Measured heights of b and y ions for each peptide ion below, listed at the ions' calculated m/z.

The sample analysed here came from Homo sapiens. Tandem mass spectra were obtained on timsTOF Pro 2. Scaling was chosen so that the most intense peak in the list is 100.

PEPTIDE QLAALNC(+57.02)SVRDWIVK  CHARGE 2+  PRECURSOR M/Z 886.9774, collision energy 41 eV
#1 242.15; 65 b2
#2 246.18; 100 y2
#3 359.27; 52 y3
#4 384.22; 74 b4
#5 545.34; 65 y4
#6 660.37; 77 y5
#7 915.54; 10 y7
#8 957.48; 44 b9
#9 1002.57; 16 y8
#10 1162.60; 37 y9
#11 1228.61; 70 b11
#12 1276.65; 16 y10
#13 1414.69; 24 b12
#14 1527.77; 46 b13
#15 1531.80; 33 y13

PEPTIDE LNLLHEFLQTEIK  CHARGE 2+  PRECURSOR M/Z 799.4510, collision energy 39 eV
#1 228.13; 68 b2
#2 260.20; 45 y2
#3 341.22; 56 b3
#4 454.30; 75 b4
#5 490.29; 76 y4
#6 591.36; 100 b5
#7 618.35; 48 y5
#8 720.40; 33 b6
#9 731.43; 34 y6
#10 867.47; 74 b7
#11 878.50; 71 y7
#12 980.56; 68 b8
#13 1007.54; 80 y8
#14 1108.61; 54 b9
#15 1144.60; 67 y9
#16 1209.66; 17 b10
#17 1257.68; 72 y10
#18 1338.71; 30 b11
#19 1370.77; 18 y11
#20 1451.79; 15 b12

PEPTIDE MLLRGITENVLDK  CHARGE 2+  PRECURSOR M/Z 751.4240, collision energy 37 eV
#1 375.22; 100 y3
#2 474.29; 33 y4
#3 514.32; 97 b4
#4 588.34; 65 y5
#5 684.42; 71 b6
#6 785.47; 56 b7
#7 818.43; 71 y7
#8 914.51; 94 b8
#9 988.53; 65 y9
#10 1028.56; 61 b9
#11 1127.62; 62 b10
#12 1240.71; 43 b11
#13 1355.74; 76 b12

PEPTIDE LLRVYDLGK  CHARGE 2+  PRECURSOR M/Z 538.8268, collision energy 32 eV
#1 204.13; 28 y2
#2 317.22; 19 y3
#3 383.28; 16 b3
#4 482.34; 16 b4
#5 595.31; 19 y5
#6 645.41; 9 b5
#7 694.38; 8 y6
#8 760.44; 100 b6
#9 850.48; 11 y7
#10 873.52; 26 b7
#11 930.54; 42 b8
#12 963.56; 12 y8

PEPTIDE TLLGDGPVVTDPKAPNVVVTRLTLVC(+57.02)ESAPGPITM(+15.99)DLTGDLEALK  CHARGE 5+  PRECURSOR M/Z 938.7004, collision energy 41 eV
#1 215.14; 74 b2
#2 328.22; 93 b3
#3 331.23; 82 y3
#4 460.28; 100 y4
#5 557.29; 47 b6
#6 611.31; 10 y11(2+)
#7 647.36; 23 b13(2+)
#8 661.83; 92 y12(2+)
#9 688.39; 39 y6
#10 718.37; 81 y13(2+)
#11 745.41; 53 y7
#12 753.41; 74 b8
#13 766.90; 61 y14(2+)
#14 795.41; 42 y15(2+)
#15 837.96; 78 b17(2+)
#16 843.93; 73 y16(2+)
#17 846.46; 18 y8
#18 852.48; 7 b9
#19 879.45; 55 y17(2+)
#20 953.53; 89 b10
#21 959.54; 54 y9
#22 1068.56; 42 b11
#23 1074.57; 38 y10
#24 1122.14; 18 b22(2+)
#25 1172.67; 72 b23(2+)
#26 1221.60; 48 y11
#27 1278.74; 68 b25(2+)
#28 1502.31; 65 b29(2+)
#29 1686.86; 16 y16

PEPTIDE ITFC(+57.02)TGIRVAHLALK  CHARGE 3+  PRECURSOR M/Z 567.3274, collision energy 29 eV
#1 260.20; 7 y2
#2 331.23; 19 y3
#3 454.30; 3 y8(2+)
#4 522.24; 8 b4
#5 539.35; 22 y10(2+)
#6 581.38; 11 y5
#7 589.87; 26 y11(2+)
#8 628.83; 20 b11(2+)
#9 652.41; 16 y6
#10 669.89; 52 y12(2+)
#11 720.89; 14 b13(2+)
#12 743.42; 100 y13(2+)
#13 751.48; 11 y7
#14 777.43; 3 b14(2+)
#15 793.95; 75 y14(2+)
#16 1119.60; 8 b10

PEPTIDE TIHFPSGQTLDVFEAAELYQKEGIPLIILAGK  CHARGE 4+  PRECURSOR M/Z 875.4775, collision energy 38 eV
#1 275.17; 98 y3
#2 485.24; 100 b9(2+)
#3 499.27; 59 b4
#4 614.42; 37 y6
#5 626.41; 80 y12(2+)
#6 648.83; 66 b12(2+)
#7 683.35; 35 b6
#8 722.37; 55 b13(2+)
#9 771.97; 53 y14(2+)
#10 824.56; 46 y8
#11 964.07; 63 y18(2+)
#12 969.48; 57 b9
#13 978.99; 64 b18(2+)
#14 1028.59; 58 y19(2+)
#15 1102.12; 45 y20(2+)
#16 1209.17; 59 y22(2+)

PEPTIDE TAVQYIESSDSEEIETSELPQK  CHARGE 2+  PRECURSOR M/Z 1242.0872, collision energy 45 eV
#1 372.22; 72 y3
#2 485.31; 69 y4
#3 676.37; 26 b6
#4 701.38; 51 y6
#5 802.43; 64 y7
#6 892.44; 100 b8
#7 931.47; 55 y8
#8 1094.50; 83 b10
#9 1591.73; 13 y14

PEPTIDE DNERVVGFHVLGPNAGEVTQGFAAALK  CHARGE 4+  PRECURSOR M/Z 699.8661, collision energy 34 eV
#1 258.11; 61 b4(2+)
#2 307.65; 64 b5(2+)
#3 331.23; 44 y3
#4 402.27; 34 y4
#5 403.23; 52 y8(2+)
#6 453.76; 59 y9(2+)
#7 473.31; 41 y5
#8 503.29; 47 y10(2+)
#9 515.22; 29 b4
#10 527.76; 73 b9(2+)
#11 577.29; 45 b10(2+)
#12 596.32; 9 y12(2+)
#13 614.29; 26 b5
#14 620.38; 14 y6
#15 633.83; 43 b11(2+)
#16 662.34; 90 b12(2+)
#17 677.40; 100 y7
#18 713.36; 46 b6
#19 767.89; 62 b14(2+)
#20 770.38; 34 b7
#21 803.41; 48 b15(2+)
#22 805.46; 82 y8
#23 831.92; 65 b16(2+)
#24 896.44; 84 b17(2+)
#25 906.50; 45 y9
#26 917.45; 39 b8
#27 945.98; 35 b18(2+)
#28 1005.57; 64 y10
#29 1054.51; 28 b9
#30 1060.53; 31 b20(2+)
#31 1089.04; 20 b21(2+)
#32 1153.57; 26 b10
#33 1191.64; 22 y12
#34 1266.66; 19 b11
#35 1323.68; 24 b12
#36 1325.67; 19 b26(2+)

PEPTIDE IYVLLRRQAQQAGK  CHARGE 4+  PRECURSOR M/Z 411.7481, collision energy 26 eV
#1 275.17; 51 y3
#2 376.22; 46 b3
#3 443.75; 47 y8(2+)
#4 521.80; 54 y9(2+)
#5 557.35; 47 b9(2+)
#6 578.34; 53 y10(2+)
#7 621.38; 100 b10(2+)
#8 634.88; 31 y11(2+)
#9 684.42; 41 y12(2+)
#10 730.38; 43 y7